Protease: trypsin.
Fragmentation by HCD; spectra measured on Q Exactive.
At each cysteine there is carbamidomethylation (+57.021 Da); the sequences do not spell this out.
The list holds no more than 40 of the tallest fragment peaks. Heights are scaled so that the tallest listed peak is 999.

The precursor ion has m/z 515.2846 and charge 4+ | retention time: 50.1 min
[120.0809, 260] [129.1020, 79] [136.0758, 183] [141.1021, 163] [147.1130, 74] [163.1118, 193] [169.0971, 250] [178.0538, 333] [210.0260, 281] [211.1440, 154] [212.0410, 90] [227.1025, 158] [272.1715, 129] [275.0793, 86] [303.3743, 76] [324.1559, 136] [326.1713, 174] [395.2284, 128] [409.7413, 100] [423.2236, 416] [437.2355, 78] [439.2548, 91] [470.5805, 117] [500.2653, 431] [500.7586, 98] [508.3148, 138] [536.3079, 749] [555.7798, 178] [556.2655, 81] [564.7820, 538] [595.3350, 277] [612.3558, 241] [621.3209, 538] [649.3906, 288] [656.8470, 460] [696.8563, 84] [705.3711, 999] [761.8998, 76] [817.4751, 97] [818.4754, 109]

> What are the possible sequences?
IPPEVIPALENCLPSRPR
Probability correct: 0.99

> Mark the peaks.
141.1021 (int PA-CO), 169.0971 (int PA), 211.1440 (b2+), 227.1025 (int PE), 272.1715 (y2+), 275.0793 (int NC), 324.1559 (int PPE), 326.1713 (int PEV), 423.2236 (int PPEV), 437.2355 (b4+), 439.2548 (int PEVI), 470.5805 (y12+++), 500.2653 (y8++), 508.3148 (a5+), 536.3079 (b5+), 555.7798 (y9-H2O++), 556.2655 (y9-NH3++), 564.7820 (y9++), 595.3350 (y5-NH3+), 612.3558 (y5+), 621.3209 (y10++), 649.3906 (b6+), 656.8470 (y11++), 696.8563 (y12-NH3++), 705.3711 (y12++), 761.8998 (y13++), 817.4751 (b8+)

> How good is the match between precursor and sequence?
The m/z should be 515.2846 in theory, so the error is +0.1 ppm.

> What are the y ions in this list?
y2, y5, y8, y9, y10, y11, y12 and y13.